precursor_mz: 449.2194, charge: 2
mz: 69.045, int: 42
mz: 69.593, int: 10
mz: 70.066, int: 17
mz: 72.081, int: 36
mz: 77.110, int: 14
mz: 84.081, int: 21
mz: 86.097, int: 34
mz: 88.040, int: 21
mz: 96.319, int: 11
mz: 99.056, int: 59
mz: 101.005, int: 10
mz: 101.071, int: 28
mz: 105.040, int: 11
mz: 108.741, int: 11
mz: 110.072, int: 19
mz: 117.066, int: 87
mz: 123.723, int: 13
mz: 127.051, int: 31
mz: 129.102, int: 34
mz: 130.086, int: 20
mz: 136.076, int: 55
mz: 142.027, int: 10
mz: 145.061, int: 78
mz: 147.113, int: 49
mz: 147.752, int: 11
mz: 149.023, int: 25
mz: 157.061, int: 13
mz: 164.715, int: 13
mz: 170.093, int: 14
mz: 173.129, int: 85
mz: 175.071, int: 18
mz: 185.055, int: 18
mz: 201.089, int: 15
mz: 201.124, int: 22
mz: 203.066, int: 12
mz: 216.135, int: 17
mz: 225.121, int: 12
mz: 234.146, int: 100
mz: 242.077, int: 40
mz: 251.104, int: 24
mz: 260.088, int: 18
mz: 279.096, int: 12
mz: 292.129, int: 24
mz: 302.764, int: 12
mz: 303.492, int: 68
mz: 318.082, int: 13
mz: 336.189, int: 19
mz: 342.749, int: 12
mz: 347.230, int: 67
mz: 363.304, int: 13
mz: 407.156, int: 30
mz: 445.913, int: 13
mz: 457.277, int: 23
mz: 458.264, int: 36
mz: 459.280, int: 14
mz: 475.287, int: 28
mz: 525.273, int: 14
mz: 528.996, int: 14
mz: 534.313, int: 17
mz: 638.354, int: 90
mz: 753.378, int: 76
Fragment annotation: 84.081 immonium K-NH3 | 86.097 immonium L/I | 88.040 immonium D | 101.071 immonium Q | 117.066 a2+ | 127.051 b2-H2O+ | 129.102 y1-H2O+ | 130.086 y1-NH3+ | 136.076 immonium Y | 145.061 b2+ | 147.113 y1+ | 173.129 int(LS-CO) | 175.071 int(SD-CO) | 185.055 int(SD-H2O) | 201.124 int(LS) | 203.066 int(SD) | 216.135 y2-H2O+ | 234.146 y2+ | 242.077 b3-H2O+ | 251.104 int(DY-CO) | 260.088 b3+ | 279.096 int(DY) | 292.129 int(YQ) | 347.230 y3+ | 407.156 int(DYQ) | 457.277 y4-H2O+ | 458.264 y4-NH3+ | 475.287 y4+ | 638.354 y5+ | 753.378 y6+
Call: GSDYQLSK 0.99
PTMs: none
Formula: C38H60N10O15
Theoretical neutral mass: 896.4240 Da
Intensity explained: 68%
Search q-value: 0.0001
Protein: Tyrosine--tRNA ligase (TyrRS, Q9VV60)
Neutral mass: 896.424 Da

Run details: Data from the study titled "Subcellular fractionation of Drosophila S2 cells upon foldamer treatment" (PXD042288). The sample was obtained from Drosophila melanogaster. Experimental condition: material: cultured cells; medium: Schneider's Drosophila medium; time: 48 h. Proteins were subjected to digestion with trypsin. Instrument: Q Exactive HF, HCD.